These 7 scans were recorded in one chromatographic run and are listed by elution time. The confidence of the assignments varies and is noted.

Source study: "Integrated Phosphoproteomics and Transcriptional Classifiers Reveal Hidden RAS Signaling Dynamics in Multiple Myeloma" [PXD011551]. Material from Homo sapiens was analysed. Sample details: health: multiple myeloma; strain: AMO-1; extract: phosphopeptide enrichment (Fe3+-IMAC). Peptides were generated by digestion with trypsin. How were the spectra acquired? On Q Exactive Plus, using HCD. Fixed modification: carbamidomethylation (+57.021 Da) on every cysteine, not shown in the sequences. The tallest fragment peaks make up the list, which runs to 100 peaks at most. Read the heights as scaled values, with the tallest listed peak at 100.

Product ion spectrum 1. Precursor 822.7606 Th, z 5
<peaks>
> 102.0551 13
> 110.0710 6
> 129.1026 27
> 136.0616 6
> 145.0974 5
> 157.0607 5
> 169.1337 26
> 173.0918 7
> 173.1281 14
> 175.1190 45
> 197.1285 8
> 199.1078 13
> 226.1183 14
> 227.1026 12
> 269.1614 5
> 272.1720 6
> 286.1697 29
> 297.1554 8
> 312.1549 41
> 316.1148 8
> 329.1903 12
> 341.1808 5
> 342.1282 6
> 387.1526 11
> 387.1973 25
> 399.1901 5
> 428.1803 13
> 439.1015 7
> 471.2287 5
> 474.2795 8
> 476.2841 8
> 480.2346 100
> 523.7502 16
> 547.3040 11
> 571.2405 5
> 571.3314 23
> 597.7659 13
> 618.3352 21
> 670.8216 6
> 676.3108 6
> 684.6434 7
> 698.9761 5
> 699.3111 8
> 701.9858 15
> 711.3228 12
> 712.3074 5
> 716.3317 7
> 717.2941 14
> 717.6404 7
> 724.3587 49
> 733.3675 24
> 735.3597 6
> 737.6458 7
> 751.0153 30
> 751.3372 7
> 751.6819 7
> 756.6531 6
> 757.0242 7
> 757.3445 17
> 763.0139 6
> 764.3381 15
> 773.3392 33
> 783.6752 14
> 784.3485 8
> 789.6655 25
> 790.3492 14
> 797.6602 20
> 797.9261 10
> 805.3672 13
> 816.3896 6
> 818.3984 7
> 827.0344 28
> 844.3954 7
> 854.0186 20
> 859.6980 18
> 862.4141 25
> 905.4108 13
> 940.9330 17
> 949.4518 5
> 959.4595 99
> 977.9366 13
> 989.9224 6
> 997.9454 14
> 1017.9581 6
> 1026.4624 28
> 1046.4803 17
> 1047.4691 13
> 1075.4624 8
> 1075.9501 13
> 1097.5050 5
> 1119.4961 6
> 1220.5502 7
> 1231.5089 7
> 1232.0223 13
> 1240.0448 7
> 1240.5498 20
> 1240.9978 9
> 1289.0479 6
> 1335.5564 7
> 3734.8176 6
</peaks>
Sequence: TAS[Phospho]VEYKGDGGRHPGDEAANGPASGDPVDSSSPEDACIVR via the M+2 peak
Estimated probability: 98%
Peak labels:
480.2346 y8++
959.4595 y8
175.1190 y1
312.1549 int. DPV
773.3392 b23+++
1026.4624 y31+++
169.1337 int. PV-CO
862.4141 y7
733.3675 y6
618.3352 y5
1240.5498 b26-H3PO4++ isotope
859.6980 b26+++
757.3445 y14-H2O++
940.9330 b19-H3PO4++
1046.4803 y9
523.7502 y9++
717.2941 b21+++
226.1183 int. GPA
997.9454 b20-H3PO4++
428.1803 int. PASGD
102.0551 imm(E)
805.3672 b16-H3PO4++
199.1078 int. PE-CO
905.4108 b18-H3PO4++
1047.4691 b11-H3PO4
227.1026 int. PE
387.1526 int. DEAA
547.3040 y4
1075.4624 b21++
197.1285 int. PV
316.1148 int. DEA
818.3984 b8-H3PO4
1231.5089 b25++
1240.0448 b26-H3PO4++
173.0918 b2
716.3317 y6-NH3
1335.5564 y27++
844.3954 y7-H2O
1220.5502 y11
989.9224 b19++
110.0710 imm(H)
1289.0479 b26++
342.1282 int. PED
670.8216 b13-H3PO4++
145.0974 a2
399.1901 int. PVDS
471.2287 y8-H2O++
341.1808 b4-H3PO4

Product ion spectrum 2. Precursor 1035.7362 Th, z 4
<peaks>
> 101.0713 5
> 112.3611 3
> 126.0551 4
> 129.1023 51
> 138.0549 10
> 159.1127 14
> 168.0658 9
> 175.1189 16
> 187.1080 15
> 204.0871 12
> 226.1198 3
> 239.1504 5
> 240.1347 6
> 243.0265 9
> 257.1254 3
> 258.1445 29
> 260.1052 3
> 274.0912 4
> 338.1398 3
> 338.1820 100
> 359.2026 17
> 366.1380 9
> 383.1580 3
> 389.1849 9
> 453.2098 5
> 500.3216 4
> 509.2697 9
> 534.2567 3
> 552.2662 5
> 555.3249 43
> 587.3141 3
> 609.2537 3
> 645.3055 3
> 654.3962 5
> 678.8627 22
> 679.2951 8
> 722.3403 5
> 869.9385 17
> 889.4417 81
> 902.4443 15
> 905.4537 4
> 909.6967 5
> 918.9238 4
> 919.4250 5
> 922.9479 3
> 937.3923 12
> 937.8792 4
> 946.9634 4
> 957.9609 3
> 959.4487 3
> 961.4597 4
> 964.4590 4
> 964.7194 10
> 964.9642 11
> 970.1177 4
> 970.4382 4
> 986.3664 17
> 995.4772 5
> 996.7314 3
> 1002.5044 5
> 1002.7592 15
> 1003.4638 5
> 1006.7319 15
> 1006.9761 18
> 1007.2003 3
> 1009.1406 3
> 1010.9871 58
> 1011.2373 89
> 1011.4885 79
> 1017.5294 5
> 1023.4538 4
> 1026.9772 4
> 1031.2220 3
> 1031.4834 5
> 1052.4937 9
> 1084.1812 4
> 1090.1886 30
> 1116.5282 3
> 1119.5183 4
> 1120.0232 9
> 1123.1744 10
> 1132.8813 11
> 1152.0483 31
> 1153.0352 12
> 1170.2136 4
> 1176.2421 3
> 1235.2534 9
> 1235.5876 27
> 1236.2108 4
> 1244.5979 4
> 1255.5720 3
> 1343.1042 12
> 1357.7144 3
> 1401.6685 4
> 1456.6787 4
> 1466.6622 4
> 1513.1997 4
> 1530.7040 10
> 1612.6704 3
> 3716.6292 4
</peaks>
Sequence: SVAMQQKPTAYVRPMDGQDQAPSES[Phospho]PELKPLPEDYR via the M+1 peak
Estimated probability: 70%
Alternative assignments: SVAMQQKPTAYVRPMDGQDQAPS[Phospho]ESPELKPLPEDYR via the M+1 peak (confidence 15%)
The peaks do not settle the modification site.
Peak labels (top candidate):
338.1820 y2
1011.2373 parent-H3PO4++++ isotope
889.4417 y7
1011.4885 parent-H3PO4++++ 2nd isotope
1010.9871 parent-H3PO4++++
1152.0483 b21++
258.1445 b3
1235.5876 b23-NH3++
678.8627 y11++
869.9385 y15-H3PO4++
175.1189 y1
902.4443 b16++
187.1080 b2
159.1127 a2
509.2697 y8++
1052.4937 b19++
389.1849 b4
679.2951 y5
240.1347 b3-H2O
552.2662 int. PLPED
919.4250 y15++ isotope
101.0713 imm(Q)
1017.5294 y8
453.2098 y3
905.4537 y16-H3PO4++
1084.1812 b29+++
918.9238 y15++
1031.2220 parent-NH3++++
257.1254 int. QQ
1116.5282 b20++
645.3055 b6
260.1052 int. MQ

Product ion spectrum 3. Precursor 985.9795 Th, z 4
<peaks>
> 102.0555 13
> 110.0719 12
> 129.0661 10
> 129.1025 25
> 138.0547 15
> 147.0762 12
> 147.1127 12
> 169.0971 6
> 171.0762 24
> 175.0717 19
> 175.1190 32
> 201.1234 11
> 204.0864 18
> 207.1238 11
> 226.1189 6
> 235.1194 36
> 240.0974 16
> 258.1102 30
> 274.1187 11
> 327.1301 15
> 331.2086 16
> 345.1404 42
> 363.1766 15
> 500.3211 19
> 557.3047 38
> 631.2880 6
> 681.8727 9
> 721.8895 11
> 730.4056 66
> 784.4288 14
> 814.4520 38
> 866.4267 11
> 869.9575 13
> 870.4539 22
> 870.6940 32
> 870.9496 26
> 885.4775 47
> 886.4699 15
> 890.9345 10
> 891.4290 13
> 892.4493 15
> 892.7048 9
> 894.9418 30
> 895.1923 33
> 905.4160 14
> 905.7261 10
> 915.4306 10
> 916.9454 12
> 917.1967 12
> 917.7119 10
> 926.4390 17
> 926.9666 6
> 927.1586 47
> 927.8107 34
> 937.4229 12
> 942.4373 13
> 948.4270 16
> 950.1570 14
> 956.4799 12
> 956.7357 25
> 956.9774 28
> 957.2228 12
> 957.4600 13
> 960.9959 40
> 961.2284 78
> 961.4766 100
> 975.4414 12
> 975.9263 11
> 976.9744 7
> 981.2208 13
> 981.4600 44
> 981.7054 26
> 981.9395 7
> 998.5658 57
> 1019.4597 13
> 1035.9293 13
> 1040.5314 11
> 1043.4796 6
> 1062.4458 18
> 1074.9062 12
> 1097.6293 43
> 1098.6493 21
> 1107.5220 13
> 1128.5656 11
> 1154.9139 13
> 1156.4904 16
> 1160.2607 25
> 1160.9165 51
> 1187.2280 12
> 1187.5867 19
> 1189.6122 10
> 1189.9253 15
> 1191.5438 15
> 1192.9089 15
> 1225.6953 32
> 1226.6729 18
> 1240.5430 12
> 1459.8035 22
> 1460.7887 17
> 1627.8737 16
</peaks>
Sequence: SSTS[Phospho]PCGTSKSPNREWEVLQPAPHQVITNLPEGVR via the M+2 peak
Estimated probability: 55%
Alternative assignments: SST[Phospho]SPCGTSKSPNREWEVLQPAPHQVITNLPEGVR via the M+2 peak (confidence 15%); SSTSPCGTSKS[Phospho]PNREWEVLQPAPHQVITNLPEGVR via the M+2 peak (confidence 10%); SSTSPCGTS[Phospho]KSPNREWEVLQPAPHQVITNLPEGVR via the M+2 peak (confidence 5%)
The peaks do not settle the modification site.
Peak labels (top candidate):
730.4056 y13++
998.5658 y9
927.1586 y24+++
885.4775 y8
1097.6293 y10
345.1404 b4-H3PO4
960.9959 parent-H3PO4++++
557.3047 y5
814.4520 y15++
1225.6953 y11
175.1190 y1
258.1102 b3-H2O
870.9496 y16-NH3++ 2nd isotope
1459.8035 y13
870.4539 y16-NH3++ isotope
175.0717 b2
1062.4458 b11-H3PO4
1627.8737 y15
1156.4904 b20++
331.2086 y3
363.1766 int. PHQ
1191.5438 b22-H3PO4++
784.4288 y7
905.4160 b24+++
981.2208 parent-NH3++++
102.0555 imm(E)
1107.5220 b20-H3PO4++
869.9575 y16-NH3++
1035.9293 b18++
1240.5430 b22++
937.4229 b17-H3PO4++
110.0719 imm(H)
147.0762 a2
721.8895 y13-NH3++
681.8727 y12++
631.2880 int. PCGTSK
1043.4796 b19-H3PO4++

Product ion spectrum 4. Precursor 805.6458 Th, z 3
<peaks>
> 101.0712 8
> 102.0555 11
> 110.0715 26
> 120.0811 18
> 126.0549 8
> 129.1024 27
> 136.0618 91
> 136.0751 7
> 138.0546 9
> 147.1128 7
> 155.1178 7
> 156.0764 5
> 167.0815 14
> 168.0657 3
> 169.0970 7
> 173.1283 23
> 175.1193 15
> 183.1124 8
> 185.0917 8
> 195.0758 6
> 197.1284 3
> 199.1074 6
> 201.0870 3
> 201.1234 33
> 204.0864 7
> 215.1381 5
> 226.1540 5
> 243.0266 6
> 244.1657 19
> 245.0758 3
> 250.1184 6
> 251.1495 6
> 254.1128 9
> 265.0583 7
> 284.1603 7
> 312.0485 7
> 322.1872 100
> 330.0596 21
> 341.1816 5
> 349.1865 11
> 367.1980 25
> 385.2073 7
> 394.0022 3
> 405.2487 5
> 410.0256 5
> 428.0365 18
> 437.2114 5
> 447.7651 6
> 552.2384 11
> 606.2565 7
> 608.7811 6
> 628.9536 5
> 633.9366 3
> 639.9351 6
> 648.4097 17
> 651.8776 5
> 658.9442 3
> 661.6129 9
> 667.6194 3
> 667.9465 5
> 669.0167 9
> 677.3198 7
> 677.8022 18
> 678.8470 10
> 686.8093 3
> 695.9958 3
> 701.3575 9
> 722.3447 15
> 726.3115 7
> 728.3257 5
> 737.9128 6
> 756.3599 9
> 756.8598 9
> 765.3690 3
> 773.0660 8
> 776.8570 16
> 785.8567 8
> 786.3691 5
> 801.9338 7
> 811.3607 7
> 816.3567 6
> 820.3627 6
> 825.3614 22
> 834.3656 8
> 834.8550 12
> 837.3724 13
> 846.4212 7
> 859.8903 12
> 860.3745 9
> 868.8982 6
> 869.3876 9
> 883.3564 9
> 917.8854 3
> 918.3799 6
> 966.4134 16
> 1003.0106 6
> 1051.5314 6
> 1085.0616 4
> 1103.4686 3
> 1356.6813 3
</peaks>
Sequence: LSTT[Phospho]PS[Phospho]PTS[Phospho]SLHEDGVEDFR
Estimated probability: 35%
Alternative assignments: LSTT[Phospho]PS[Phospho]PTSS[Phospho]LHEDGVEDFR (confidence 25%); LST[Phospho]TPS[Phospho]PTS[Phospho]SLHEDGVEDFR (confidence 10%); LST[Phospho]TPS[Phospho]PTSS[Phospho]LHEDGVEDFR (confidence 10%)
The peaks do not settle the modification site.
Peak labels (top candidate):
322.1872 y2
201.1234 b2
110.0715 imm(H)
173.1283 a2
120.0811 imm(F)
966.4134 y8
175.1193 y1
722.3447 y6
837.3724 y7
834.8550 y14++
552.2384 y9++
102.0555 imm(E)
785.8567 y14-H3PO4++
183.1124 b2-H2O
284.1603 b3-H2O
385.2073 b4-H3PO4
608.7811 y10++
918.3799 y16-H3PO4++ isotope
437.2114 y3
686.8093 y12-H3PO4++
1103.4686 y9
917.8854 y16-H3PO4++

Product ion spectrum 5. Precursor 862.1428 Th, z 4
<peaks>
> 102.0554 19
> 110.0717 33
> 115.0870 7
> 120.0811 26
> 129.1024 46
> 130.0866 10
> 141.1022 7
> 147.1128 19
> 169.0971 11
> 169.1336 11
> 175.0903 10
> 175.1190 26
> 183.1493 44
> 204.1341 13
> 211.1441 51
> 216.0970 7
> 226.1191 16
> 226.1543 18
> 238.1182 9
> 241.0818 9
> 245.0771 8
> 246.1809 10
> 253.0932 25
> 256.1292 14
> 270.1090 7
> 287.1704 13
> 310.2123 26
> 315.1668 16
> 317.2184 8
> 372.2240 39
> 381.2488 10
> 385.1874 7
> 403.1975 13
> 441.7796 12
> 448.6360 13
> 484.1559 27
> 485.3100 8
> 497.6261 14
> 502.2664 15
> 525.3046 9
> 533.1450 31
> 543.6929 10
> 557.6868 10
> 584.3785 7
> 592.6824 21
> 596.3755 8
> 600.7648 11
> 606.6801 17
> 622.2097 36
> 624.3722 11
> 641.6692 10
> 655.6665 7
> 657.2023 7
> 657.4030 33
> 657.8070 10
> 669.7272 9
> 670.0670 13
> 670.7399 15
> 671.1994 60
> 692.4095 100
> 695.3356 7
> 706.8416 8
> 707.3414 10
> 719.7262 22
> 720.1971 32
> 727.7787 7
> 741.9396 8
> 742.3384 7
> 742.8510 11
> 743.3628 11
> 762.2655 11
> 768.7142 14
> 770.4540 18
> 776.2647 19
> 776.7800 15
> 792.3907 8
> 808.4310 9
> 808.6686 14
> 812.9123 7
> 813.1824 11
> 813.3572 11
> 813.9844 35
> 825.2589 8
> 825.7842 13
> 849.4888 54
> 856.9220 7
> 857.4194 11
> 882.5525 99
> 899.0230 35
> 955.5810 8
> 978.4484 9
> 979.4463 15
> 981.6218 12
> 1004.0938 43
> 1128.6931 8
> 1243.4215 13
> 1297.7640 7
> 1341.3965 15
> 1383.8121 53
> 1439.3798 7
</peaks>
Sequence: HDS[Phospho]SGS[Phospho]GHS[Phospho]AFEPLVASGVPASFVPKPGSLKR
Estimated probability: 35%
Alternative assignments: HDS[Phospho]S[Phospho]GSGHS[Phospho]AFEPLVASGVPASFVPKPGSLKR (confidence 25%); HDSS[Phospho]GS[Phospho]GHS[Phospho]AFEPLVASGVPASFVPKPGSLKR (confidence 20%); HDS[Phospho]S[Phospho]GS[Phospho]GHSAFEPLVASGVPASFVPKPGSLKR (confidence 15%)
The peaks do not settle the modification site.
Peak labels (top candidate):
692.4095 y13++
882.5525 y8
671.1994 b12-H3PO4++
849.4888 y17++
1383.8121 y13
211.1441 int. PL
183.1493 int. PL-CO
1004.0938 y20++
899.0230 y18++
110.0717 imm(H)
657.4030 y6
720.1971 b12++
533.1450 b10-H3PO4++
120.0811 imm(F)
310.2123 int. PLV
175.1190 y1
253.0932 b2
719.7262 b13-H3PO4++
102.0554 imm(E)
776.2647 b14-H3PO4++
770.4540 y15++
226.1543 int. PK
606.6801 b11-H3PO4++
315.1668 int. VASG
1341.3965 b12-H3PO4
502.2664 int. PASFV
256.1292 int. PAS
497.6261 b9-H3PO4++
768.7142 b13++
403.1975 int. PASF
670.0670 y20+++ isotope
441.7796 y8++
981.6218 y9
169.0971 int. PA
381.2488 int. PLVA
525.3046 int. PLVASG
238.1182 int. PAS-H2O
669.7272 y20+++
1128.6931 y10
825.2589 b14++
741.9396 y14++
216.0970 int. ASG
1439.3798 b12
655.6665 b11++
141.1022 int. PA-CO

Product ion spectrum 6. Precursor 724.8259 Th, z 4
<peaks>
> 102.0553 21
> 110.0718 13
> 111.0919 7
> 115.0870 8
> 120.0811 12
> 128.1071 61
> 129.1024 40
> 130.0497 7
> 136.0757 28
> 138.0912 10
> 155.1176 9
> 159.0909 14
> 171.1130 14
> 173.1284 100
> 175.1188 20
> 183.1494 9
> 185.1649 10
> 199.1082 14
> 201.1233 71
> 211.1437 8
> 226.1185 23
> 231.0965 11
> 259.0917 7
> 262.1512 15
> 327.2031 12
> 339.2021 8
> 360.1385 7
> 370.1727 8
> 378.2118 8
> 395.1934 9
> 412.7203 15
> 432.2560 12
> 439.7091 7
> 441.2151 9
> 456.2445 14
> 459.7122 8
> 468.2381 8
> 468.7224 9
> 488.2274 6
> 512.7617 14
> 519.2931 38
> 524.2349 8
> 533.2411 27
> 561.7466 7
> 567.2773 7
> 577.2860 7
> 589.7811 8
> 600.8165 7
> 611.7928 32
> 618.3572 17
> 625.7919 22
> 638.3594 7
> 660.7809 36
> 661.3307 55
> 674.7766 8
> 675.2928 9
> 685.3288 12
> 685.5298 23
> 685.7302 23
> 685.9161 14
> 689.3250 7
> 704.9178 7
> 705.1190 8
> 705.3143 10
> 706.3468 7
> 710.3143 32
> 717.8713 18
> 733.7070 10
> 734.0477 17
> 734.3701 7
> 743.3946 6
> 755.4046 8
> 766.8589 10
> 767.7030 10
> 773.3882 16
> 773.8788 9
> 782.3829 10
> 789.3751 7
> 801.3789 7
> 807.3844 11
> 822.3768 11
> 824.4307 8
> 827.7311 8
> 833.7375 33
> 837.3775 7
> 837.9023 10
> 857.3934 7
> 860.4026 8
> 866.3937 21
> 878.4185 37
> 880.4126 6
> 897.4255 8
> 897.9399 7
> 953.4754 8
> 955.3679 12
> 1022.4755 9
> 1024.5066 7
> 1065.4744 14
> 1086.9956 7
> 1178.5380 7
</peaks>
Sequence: VTPTKESYTEEIVS[Phospho]EAES[Phospho]HVSGISR via the M+1 peak
Estimated probability: 99%
Peak labels:
173.1284 a2
201.1233 b2
519.2931 y5
660.7809 y12-H3PO4++
710.3143 y13-H3PO4++
136.0757 imm(Y)
102.0553 imm(E)
175.1188 y1
618.3572 y6
262.1512 y2
412.7203 y8-H3PO4++
456.2445 int. PTKE
512.7617 y10-H3PO4++
110.0718 imm(H)
432.2560 y4
327.2031 int. PTK
766.8589 y14-H3PO4++
773.8788 b14-H3PO4++
953.4754 y9-H3PO4
378.2118 y7++
824.4307 y8-H3PO4
561.7466 y10++
360.1385 int. TEE
577.2860 y11-H3PO4++
743.3946 b7

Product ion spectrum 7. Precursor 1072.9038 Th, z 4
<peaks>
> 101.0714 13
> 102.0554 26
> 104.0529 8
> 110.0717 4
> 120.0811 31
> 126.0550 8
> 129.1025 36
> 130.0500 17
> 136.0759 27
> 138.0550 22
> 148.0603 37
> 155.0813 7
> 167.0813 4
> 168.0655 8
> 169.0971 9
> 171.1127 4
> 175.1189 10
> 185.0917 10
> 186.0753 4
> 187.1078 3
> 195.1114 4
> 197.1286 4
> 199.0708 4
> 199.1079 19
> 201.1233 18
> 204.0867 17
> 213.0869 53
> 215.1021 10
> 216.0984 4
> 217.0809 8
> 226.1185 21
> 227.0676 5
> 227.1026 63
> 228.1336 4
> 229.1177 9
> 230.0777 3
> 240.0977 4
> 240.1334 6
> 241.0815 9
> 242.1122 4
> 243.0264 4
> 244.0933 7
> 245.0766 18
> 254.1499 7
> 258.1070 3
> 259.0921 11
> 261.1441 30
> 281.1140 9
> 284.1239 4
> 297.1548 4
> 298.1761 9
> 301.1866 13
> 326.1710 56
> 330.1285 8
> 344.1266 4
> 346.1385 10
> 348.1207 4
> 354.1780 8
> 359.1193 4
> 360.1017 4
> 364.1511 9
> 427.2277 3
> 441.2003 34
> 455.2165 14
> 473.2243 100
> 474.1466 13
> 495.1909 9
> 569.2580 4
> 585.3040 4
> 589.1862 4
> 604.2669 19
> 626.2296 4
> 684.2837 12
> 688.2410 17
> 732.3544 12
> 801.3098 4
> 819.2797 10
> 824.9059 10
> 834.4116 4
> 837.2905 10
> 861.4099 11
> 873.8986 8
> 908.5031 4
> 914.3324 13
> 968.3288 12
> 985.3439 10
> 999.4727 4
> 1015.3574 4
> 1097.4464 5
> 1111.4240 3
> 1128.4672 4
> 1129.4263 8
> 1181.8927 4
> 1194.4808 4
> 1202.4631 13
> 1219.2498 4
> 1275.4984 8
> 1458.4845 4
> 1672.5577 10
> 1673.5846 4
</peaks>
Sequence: FSEMMNNMGGDEDVDLPEVDGADDDSQDS[Phospho]DDEKMPDLE via the M+2 peak
Estimated probability: 80%
Alternative assignments: FSEMMNNMGGDEDVDLPEVDGADDDS[Phospho]QDSDDEKMPDLE via the M+2 peak (confidence 10%)
The peaks do not settle the modification site.
Peak labels (top candidate):
473.2243 y4
326.1710 int. DLP
148.0603 y1
441.2003 int. PEVD
120.0811 imm(F)
261.1441 y2
102.0554 imm(E)
604.2669 y5
130.0500 y1-H2O
455.2165 y4-H2O
101.0714 imm(Q)
1202.4631 y22-H3PO4++
732.3544 y6
968.3288 b8-NH3
861.4099 y7
837.2905 b7-NH3
346.1385 b3-H2O
985.3439 b8
364.1511 b3
495.1909 b4
330.1285 int. DVD
104.0529 imm(M)
1275.4984 y11-H3PO4
244.0933 int. DGA
626.2296 b5
569.2580 int. PEVDGA
1458.4845 b13
348.1207 int. SEM
359.1193 int. GGDE
360.1017 int. DED
344.1266 int. MPD
230.0777 int. GGD